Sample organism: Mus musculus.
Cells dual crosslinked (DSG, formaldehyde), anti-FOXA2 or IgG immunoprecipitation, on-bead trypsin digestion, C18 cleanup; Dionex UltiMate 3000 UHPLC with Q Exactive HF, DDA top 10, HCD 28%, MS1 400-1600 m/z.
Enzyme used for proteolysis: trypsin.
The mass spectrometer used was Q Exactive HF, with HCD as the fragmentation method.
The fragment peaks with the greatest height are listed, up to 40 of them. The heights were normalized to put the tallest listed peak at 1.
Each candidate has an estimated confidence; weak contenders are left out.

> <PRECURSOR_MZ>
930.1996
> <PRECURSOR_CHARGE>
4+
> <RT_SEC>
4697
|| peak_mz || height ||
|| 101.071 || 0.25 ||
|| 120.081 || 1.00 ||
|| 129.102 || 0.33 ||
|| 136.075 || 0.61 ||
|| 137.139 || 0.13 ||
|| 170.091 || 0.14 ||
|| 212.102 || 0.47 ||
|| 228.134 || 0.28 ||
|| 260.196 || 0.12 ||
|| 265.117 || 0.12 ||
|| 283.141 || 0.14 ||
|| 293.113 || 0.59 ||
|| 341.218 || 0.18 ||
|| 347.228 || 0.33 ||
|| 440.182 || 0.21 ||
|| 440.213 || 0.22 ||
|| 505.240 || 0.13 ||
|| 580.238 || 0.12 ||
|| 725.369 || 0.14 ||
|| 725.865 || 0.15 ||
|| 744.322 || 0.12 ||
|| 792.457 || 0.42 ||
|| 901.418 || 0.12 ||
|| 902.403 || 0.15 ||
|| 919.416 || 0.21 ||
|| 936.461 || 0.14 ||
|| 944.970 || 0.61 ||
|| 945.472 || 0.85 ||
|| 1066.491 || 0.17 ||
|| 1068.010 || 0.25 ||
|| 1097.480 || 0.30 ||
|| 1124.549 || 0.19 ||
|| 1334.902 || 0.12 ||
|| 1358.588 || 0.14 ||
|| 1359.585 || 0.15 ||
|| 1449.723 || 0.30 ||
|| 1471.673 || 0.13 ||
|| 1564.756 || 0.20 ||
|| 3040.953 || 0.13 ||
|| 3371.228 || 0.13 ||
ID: FNKDQQSAFYEILNMPNLN[+0.9840]EEQRN[+0.9840]GFIQSLK 85%
Mods: deamidation on N19 and deamidation on N24; Chemical formula: C164H249N43O54S; Calculated mass: 3716.7781 Da; Bonds covered: 11 of 30; From protein: Immunoglobulin G-binding protein A (spa, P38507); Residues: 100-130; Organism: Staphylococcus aureus
What each peak is: 260.196 y2+, 347.228 y3+, 792.457 y7+, 1449.723 y12+, 725.369 y12++, 1564.756 y13+, 944.970 y16++, 505.240 b4+, 919.416 b8+, 1066.491 b9+, 1358.588 b11+, 1471.673 b12+, 129.102 y1-H2O+, 936.461 y16-NH3++, 744.322 b6-NH3+, 901.418 b8-H2O+, 902.403 b8-NH3+, 212.102 internal PN, 228.134 internal LN, 265.117 internal YE-CO, 293.113 internal YE, 341.218 internal ILN, 440.182 internal FYE, 440.213 internal PNLN[+0.9840], 101.071 Imm-Q, 120.081 Imm-F, 136.075 Imm-Y, 725.865 y12++ isotope, 945.472 y16++ isotope, 1359.585 b11+ isotope